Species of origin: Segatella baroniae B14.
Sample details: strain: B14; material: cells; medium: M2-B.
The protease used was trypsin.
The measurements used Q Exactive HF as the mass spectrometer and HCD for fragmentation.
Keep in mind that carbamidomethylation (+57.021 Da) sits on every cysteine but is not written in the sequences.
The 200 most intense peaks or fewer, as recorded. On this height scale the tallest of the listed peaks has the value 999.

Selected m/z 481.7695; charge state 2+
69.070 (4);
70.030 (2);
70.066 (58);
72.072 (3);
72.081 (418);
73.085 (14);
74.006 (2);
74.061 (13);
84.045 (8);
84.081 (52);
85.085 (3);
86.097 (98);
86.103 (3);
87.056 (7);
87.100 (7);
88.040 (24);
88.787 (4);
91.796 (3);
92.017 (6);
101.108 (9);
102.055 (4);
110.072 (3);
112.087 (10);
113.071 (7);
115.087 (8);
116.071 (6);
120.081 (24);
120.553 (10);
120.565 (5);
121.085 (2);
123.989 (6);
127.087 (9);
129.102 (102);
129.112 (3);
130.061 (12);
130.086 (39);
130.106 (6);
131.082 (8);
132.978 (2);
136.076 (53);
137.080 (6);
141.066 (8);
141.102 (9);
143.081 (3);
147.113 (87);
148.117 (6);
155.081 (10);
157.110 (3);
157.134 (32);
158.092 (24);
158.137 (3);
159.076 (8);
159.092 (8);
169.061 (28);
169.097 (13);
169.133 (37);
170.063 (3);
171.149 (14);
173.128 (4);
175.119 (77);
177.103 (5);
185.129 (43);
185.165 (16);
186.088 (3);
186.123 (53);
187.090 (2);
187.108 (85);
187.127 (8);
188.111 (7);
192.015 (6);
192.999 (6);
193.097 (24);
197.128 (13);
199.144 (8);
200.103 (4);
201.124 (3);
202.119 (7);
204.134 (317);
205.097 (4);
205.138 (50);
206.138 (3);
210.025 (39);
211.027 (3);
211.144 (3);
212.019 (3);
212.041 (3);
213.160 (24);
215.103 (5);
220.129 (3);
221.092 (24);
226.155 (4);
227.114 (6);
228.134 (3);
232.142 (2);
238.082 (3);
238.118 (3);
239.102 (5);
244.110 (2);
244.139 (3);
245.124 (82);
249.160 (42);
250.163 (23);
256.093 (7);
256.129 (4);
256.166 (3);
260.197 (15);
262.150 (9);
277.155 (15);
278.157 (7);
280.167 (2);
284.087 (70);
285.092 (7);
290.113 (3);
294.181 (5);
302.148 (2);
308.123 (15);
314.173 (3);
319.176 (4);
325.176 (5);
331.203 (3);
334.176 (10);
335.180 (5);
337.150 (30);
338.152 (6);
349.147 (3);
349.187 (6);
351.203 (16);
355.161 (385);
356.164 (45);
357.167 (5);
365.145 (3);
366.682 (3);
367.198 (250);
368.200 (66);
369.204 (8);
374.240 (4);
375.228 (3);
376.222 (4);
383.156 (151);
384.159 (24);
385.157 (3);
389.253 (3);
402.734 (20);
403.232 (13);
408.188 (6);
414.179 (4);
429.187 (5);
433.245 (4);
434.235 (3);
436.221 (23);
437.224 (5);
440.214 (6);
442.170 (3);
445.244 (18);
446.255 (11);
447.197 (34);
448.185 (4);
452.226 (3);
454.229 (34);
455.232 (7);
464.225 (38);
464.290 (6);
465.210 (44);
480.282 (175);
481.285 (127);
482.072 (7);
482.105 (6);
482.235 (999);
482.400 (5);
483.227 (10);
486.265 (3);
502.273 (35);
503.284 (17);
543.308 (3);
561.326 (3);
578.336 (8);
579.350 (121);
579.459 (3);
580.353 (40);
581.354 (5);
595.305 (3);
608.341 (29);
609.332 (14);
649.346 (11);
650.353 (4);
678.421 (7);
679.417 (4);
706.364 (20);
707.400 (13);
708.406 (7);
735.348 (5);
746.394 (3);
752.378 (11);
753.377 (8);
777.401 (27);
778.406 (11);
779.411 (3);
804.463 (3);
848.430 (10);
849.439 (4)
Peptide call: TGPVYANLK [99%]
Elemental formula: C44H71N11O13; Cleavages seen: 6 of 8; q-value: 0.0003; Protein match: Uncharacterized protein (PBR_0434, D8DUF4); Observed mass: 961.524 Da
What each peak is:
70.066 → immonium P
72.081 → immonium V
73.085 → immonium V M+1
74.061 → a1
84.081 → immonium K-NH3
85.085 → immonium K-NH3 M+1
86.097 → immonium L/I
87.056 → immonium N
87.100 → immonium L/I M+1
101.108 → immonium K
129.102 → y1-H2O
130.086 → y1-NH3
131.082 → a2
136.076 → immonium Y
137.080 → immonium Y M+1
141.066 → b2-H2O
147.113 → y1
148.117 → y1 M+1
159.076 → b2
228.134 → a3
238.118 → b3-H2O
256.129 → b3
260.197 → y2
334.176 → int VYA
374.240 → y3
402.734 → y7^2+
403.232 → y7^2+ M+1
608.341 → y5
804.463 → y7